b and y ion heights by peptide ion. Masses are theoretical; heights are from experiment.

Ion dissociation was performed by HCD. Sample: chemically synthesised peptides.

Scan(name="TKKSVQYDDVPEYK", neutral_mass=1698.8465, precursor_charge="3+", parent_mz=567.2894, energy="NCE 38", mzs=[147.113, 223.142, 230.150, 268.639, 272.676, 310.176, 336.706, 358.245, 418.237, 439.219, 445.277, 475.751, 533.264, 536.271, 544.345, 582.798, 635.340, 672.404, 735.859, 750.367, 799.907, 835.467, 865.394, 950.494, 1028.457, 1065.521, 1156.516, 1164.589, 1342.616], intensities=[27, 1, 15, 12, 2, 100, 2, 3, 1, 7, 4, 3, 5, 83, 4, 1, 11, 5, 1, 6, 1, 1, 8, 1, 4, 3, 1, 1, 1], label=["y1", "b4++", "b2", "y4++", "b5++", "y2", "b6++", "b3", "b7++", "y3", "b4", "b8++", "b9++", "y4", "b5", "b10++", "y5", "b6", "y12++", "y6", "y13++", "b7", "y7", "b8", "y8", "b9", "y9", "b10", "y11"])

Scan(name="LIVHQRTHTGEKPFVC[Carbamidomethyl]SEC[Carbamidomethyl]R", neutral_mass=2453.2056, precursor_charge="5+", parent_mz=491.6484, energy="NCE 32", mzs=[175.119, 227.175, 335.150, 356.131, 464.192, 493.288, 527.726, 551.224, 591.773, 621.958, 635.337, 636.844, 664.644, 684.805, 700.891, 710.330, 711.255, 735.329, 743.353, 810.323, 957.392, 1054.444], intensities=[13, 26, 75, 11, 29, 6, 22, 90, 5, 7, 4, 11, 46, 6, 10, 44, 100, 7, 8, 28, 10, 27], label=["y1", "b2", "y2", "y5++", "y3", "b8++", "y8++", "y4", "y9++", "y15+++", "b16+++", "b11++", "y16+++", "y11++", "b12++", "y17+++", "y5", "y12++", "y18+++", "y6", "y7", "y8"])

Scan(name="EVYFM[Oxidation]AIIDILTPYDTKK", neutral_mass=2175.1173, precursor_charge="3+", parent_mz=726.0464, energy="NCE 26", mzs=[147.113, 229.118, 275.208, 376.203, 376.255, 392.182, 426.727, 483.269, 491.282, 539.250, 539.811, 597.324, 653.866, 686.285, 710.408, 745.927, 751.398, 757.323, 819.445, 852.446, 870.407, 892.979, 965.530, 974.510, 983.491, 1024.045, 1078.614, 1098.518, 1193.641, 1211.602, 1306.725, 1419.809, 1490.846], intensities=[5, 66, 2, 33, 11, 12, 26, 8, 4, 2, 7, 11, 24, 3, 23, 69, 100, 8, 92, 69, 18, 83, 38, 80, 14, 1, 8, 10, 19, 4, 18, 3, 2], label=["y1", "b2", "y2", "y6++", "y3", "b3", "y7++", "y8++", "y4", "b4", "y9++", "y10++", "y11++", "b5", "y12++", "y13++", "y6", "b6", "y14++", "y7", "b7", "y15++", "y8", "y16++", "b8", "y17++", "y9", "b9", "y10", "b10", "y11", "y12", "y13"])

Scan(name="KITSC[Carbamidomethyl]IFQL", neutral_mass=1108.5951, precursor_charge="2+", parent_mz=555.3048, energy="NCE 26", mzs=[132.102, 242.186, 260.160, 343.234, 352.194, 407.229, 425.728, 489.758, 590.297, 703.381, 850.449, 978.508], intensities=[23, 4, 26, 9, 12, 9, 13, 8, 25, 100, 64, 28], label=["y1", "b2", "y2", "b3", "b6++", "y3", "b7++", "b8++", "b5", "b6", "b7", "b8"])

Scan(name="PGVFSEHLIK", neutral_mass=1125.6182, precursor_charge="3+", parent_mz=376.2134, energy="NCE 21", mzs=[147.113, 155.081, 254.150, 255.674, 260.197, 320.195, 363.711, 373.281, 377.680, 401.218, 434.222, 437.245, 486.779, 488.250, 490.764, 510.340, 515.290, 617.293, 639.382, 726.414, 754.352, 867.436, 873.483], intensities=[37, 25, 15, 31, 16, 2, 6, 31, 63, 9, 64, 79, 22, 5, 22, 24, 100, 9, 12, 35, 15, 8, 41], label=["y1", "b2", "b3", "y4++", "y2", "y5++", "y6++", "y3", "b7++", "b4", "b8++", "y7++", "y8++", "b5", "b9++", "y4", "y9++", "b6", "y5", "y6", "b7", "b8", "y7"])

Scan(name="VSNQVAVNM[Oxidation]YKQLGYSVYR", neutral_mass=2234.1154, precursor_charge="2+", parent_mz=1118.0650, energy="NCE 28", mzs=[175.119, 338.182, 429.209, 524.283, 528.278, 599.315, 698.383, 744.367, 818.911, 854.430, 857.452, 985.510, 1025.015, 1068.531, 1113.605, 1276.668, 1537.747], intensities=[47, 24, 92, 53, 84, 84, 27, 100, 16, 57, 75, 88, 43, 25, 21, 45, 71], label=["y1", "y2", "b4", "y4", "b5", "b6", "b7", "y6", "y13++", "y14++", "y7", "y8", "y17++", "y18++", "y9", "y10", "y12"])

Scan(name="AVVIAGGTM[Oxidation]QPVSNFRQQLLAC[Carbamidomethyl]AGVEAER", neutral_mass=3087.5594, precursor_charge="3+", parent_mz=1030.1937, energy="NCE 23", mzs=[171.113, 175.119, 270.181, 383.265, 454.302, 504.241, 511.324, 568.345, 660.331, 669.393, 731.368, 800.915, 874.449, 891.399, 931.471, 944.487, 962.436, 974.987, 1007.531, 1024.521, 1073.047, 1075.520, 1137.076, 1179.606, 1210.594, 1261.118, 1289.629, 1318.139, 1353.658, 1410.200, 1459.734], intensities=[20, 9, 57, 22, 14, 5, 5, 4, 5, 4, 6, 6, 8, 9, 8, 4, 13, 24, 6, 32, 73, 12, 16, 4, 19, 11, 28, 100, 79, 18, 6], label=["b2", "y1", "b3", "b4", "b5", "y4", "b6", "b7", "y6", "b8", "y7", "y14++", "y15++", "y8", "y16++", "b10", "y9", "y17++", "b19++", "y18++", "y19++", "y10", "y20++", "b22++", "y21++", "y22++", "y23++", "y24++", "y25++", "y26++", "y27++"])

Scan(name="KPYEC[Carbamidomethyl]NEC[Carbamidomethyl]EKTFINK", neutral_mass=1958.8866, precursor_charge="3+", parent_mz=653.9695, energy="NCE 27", mzs=[147.113, 226.155, 261.156, 261.158, 311.682, 374.240, 375.729, 389.218, 396.671, 440.250, 461.192, 518.261, 520.266, 521.308, 541.208, 584.787, 605.729, 622.356, 641.808, 669.776, 678.292, 720.300, 721.824, 750.451, 786.345, 792.334, 793.834, 850.376, 867.877, 879.493, 907.398, 916.403, 921.377, 1039.524, 1081.408, 1168.567, 1210.450, 1282.610, 1338.545, 1442.640], intensities=[26, 15, 42, 42, 1, 9, 5, 5, 2, 2, 4, 6, 12, 10, 2, 2, 1, 24, 3, 6, 4, 10, 11, 12, 19, 8, 20, 19, 35, 9, 16, 100, 15, 7, 5, 2, 14, 1, 2, 2], label=["y1", "b2", "y2", "y4++", "y5++", "y3", "y6++", "b3", "b6++", "y7++", "b7++", "b4", "y8++", "y4", "b8++", "y9++", "b9++", "y5", "y10++", "b10++", "b5", "b11++", "y11++", "y6", "y12++", "b6", "b12++", "b13++", "y13++", "y7", "b14++", "y14++", "b7", "y8", "b8", "y9", "b9", "y10", "b10", "y11"])